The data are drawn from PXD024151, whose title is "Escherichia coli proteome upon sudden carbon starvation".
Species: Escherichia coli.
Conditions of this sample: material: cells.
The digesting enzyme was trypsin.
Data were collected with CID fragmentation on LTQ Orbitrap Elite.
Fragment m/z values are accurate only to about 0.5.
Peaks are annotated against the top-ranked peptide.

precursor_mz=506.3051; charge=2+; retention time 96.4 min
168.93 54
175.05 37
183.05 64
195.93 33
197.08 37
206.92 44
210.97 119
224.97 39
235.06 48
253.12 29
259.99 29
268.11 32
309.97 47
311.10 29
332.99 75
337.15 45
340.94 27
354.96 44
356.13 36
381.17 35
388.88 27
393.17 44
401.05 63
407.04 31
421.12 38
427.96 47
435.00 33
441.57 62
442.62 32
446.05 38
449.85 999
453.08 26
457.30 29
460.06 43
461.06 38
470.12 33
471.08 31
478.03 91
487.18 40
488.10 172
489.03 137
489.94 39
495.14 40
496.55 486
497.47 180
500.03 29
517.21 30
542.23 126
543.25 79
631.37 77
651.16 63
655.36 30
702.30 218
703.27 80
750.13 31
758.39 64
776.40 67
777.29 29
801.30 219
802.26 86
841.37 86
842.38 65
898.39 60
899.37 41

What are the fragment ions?
332.99: y2 +WK
517.21: y4 +AL
702.30: y6 +AN
801.30: y7 +V
898.39: y8 +P
449.85: y8^2
210.97: b2 +LP
381.17: b4 +VA
495.14: b5 +N
183.05: a2
703.27: y6 M+1
802.26: y7 M+1
899.37: y8 M+1

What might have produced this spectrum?
LPVANALWK
ID confidence: 0.99
Also possible: none close

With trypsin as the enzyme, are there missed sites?
Missed sites: 0.